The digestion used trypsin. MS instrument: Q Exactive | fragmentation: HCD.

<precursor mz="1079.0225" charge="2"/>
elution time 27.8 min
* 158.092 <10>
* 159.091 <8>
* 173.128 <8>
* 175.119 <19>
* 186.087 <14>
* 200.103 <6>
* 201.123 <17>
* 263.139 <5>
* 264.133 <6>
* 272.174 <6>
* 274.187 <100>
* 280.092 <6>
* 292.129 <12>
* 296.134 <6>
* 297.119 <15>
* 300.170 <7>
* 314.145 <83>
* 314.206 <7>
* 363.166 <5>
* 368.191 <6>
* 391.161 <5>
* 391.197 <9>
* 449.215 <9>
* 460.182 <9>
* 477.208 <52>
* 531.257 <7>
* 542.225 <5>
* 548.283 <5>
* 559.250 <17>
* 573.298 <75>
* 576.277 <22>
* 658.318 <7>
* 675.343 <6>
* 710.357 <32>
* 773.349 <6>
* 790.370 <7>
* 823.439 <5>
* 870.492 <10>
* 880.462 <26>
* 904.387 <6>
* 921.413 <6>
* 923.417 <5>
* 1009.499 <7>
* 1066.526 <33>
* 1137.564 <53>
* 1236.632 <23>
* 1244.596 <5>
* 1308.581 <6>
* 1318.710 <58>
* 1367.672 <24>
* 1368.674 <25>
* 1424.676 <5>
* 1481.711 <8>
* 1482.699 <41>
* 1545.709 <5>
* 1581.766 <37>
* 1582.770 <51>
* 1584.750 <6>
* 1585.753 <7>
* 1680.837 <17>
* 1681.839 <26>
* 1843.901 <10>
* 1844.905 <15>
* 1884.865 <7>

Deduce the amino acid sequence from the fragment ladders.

The precursor is at m/z 1079.0225, its charge is 2+, and its neutral mass is 2156.030 Da.

y ions: C-terminus first, starting mass water plus a proton (19.018):
y1 175.119: +156.101 = R
y2 274.187: +99.068 = V
y? 573.298: +299.111 = an unassigned stretch
y? 710.357: +137.059 = H
y? 823.439: +113.082 = L/I
y? 880.462: +57.023 = G
y? 1009.499: +129.037 = E
y? 1066.526: +57.027 = G
y? 1137.564: +71.038 = A
y? 1236.632: +99.068 = V
y? 1367.672: +131.040 = M
y? 1482.699: +115.027 = D
y? 1581.766: +99.067 = V
y? 1680.837: +99.071 = V
y? 1843.901: +163.064 = Y
MH+ - last y ion: 313.14 = an unassigned stretch

Series: b; read from: N-terminus; start: a proton (1.007):
b2 186.087: +185.080 = a gap that could be A + N, or G + Q
b3 314.145: +128.058 = Q
b4 477.208: +163.063 = Y
b5 576.277: +99.069 = V
b6 675.343: +99.066 = V
b7 790.370: +115.027 = D
b8 921.413: +131.043 = M
b? 1584.750: +663.337 = an unassigned stretch

That gives {185.080}QYVVDMVAGEGLH{299.111}VR; these steps do not settle the rest. L = Leu or Ile.

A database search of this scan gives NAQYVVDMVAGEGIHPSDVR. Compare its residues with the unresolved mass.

The gap of 185.080 is NA, calculated 185.080.
The gap of 299.111 is PSD, calculated 299.112.
Total: 2156.032 Da calculated, 2156.030 Da from the precursor.

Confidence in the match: confident, 99%
Fragment assignments:
158.09  a2
175.12  y1
186.09  b2
200.10  int. AQ
263.14  int. YV
264.13  int. QY-CO
274.19  y2
292.13  int. QY
296.13  b3-H2O
297.12  b3-NH3
314.15  b3
363.17  int. AQY
391.20  int. QYV
449.22  a4
460.18  b4-NH3
477.21  b4
548.28  a5
559.25  b5-NH3
573.30  y5
576.28  b5
658.32  b6-NH3
675.34  b6
710.36  y6
773.35  b7-NH3
790.37  b7
823.44  y7
880.46  y8
904.39  b8-NH3
921.41  b8
1009.50  y9
1066.53  y10
1137.56  y11
1236.63  y12
1367.67  y13
1368.67  y13 isotope
1482.70  y14
1581.77  y15
1582.77  y15 isotope
1584.75  b15
1585.75  b15 isotope
1680.84  y16
1681.84  y16 isotope
1843.90  y17
1844.91  y17 isotope